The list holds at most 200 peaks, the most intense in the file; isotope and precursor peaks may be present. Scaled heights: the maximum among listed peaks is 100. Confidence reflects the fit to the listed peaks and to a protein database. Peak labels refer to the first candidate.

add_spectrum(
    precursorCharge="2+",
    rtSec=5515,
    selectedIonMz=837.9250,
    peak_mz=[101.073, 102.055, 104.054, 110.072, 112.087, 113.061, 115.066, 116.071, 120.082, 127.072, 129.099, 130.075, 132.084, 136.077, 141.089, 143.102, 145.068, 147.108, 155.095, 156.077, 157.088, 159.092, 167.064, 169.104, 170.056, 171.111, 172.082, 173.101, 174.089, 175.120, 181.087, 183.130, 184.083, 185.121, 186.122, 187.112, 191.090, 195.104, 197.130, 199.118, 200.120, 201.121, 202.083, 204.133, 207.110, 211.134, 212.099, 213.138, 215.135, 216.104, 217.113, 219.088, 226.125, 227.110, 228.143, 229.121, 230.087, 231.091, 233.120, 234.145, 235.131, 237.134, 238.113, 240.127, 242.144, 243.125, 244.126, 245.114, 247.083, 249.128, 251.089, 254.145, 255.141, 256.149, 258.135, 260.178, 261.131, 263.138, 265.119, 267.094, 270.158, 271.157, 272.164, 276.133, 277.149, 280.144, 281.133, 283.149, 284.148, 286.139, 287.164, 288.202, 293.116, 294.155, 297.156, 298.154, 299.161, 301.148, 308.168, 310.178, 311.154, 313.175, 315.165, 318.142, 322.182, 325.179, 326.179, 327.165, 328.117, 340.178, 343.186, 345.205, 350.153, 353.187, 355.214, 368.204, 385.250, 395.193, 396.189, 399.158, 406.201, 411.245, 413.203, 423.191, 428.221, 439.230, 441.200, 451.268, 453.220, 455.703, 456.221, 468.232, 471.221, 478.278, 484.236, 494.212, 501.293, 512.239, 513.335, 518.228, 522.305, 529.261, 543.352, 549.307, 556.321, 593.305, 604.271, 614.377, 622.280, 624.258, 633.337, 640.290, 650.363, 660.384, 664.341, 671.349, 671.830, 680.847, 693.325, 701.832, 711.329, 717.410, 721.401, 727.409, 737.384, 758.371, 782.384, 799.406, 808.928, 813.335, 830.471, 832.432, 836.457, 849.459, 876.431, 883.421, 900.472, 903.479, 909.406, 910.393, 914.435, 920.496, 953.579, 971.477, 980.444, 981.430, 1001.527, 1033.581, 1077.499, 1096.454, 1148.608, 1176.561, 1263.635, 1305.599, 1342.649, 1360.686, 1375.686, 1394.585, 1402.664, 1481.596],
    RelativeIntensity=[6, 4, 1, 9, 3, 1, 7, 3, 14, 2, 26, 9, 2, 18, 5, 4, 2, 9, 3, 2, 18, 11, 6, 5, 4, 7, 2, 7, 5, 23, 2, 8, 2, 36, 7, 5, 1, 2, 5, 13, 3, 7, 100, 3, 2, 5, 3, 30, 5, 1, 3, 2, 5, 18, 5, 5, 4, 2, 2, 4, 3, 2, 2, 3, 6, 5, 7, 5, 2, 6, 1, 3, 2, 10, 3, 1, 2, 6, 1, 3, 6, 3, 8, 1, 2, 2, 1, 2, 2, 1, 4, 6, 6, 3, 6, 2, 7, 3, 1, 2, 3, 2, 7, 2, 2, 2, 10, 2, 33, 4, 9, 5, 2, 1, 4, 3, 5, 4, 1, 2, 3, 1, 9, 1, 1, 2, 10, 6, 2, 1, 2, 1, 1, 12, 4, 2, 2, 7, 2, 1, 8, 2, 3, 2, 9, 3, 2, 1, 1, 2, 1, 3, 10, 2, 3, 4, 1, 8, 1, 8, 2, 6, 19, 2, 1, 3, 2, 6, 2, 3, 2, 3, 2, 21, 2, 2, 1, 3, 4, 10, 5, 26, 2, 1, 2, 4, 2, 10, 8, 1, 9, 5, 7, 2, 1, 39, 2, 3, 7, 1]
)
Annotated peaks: y1 +R 175.120, y2 +I 288.202, y3 +Y 451.268, y4 +A 522.305, y5 +Q 650.363, y6 +A 721.401, y7 +Q 849.459, y8 +A 920.496, y9 +L 1033.581, y10 +D 1148.608, y11 +D 1263.635, y12 +P 1360.686, y12(2+) 680.847, y13(2+) +I 737.384, b2 +SN 202.083, b3 +I 315.165, y5-17 633.337, y7-17 832.432, b3-18 297.156, b4-17 395.193, b6-18 624.258, a2 174.089, internal-PDD 328.117, internal-IPDD 441.200, internal-PDDLA 512.239, internal-PDDLAQ 640.290, imm(R-17) 112.087, imm(Y) 136.077
Best hit: SNIPDDLAQAQAYIR
Posterior probability: 99%
Calculated monoisotopic mass: 1673.8373 Da | Precursor error: -1.1 ppm | Explained intensity: 35% | Bond coverage: 13 of 14 | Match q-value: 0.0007 | Protein match: alpha-glucan, water dikinase (GWD, I0DFJ7) | Location: 291-305 | Organism: Solanum tuberosum | Residues whose order the peaks leave open: S1-N2

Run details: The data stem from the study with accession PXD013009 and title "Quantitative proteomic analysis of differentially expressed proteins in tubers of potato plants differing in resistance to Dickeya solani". Sample organism: Solanum tuberosum. Experimental condition: material: tuber tissue. Digestion enzyme: trypsin. Mass spectrometer: Q Exactive.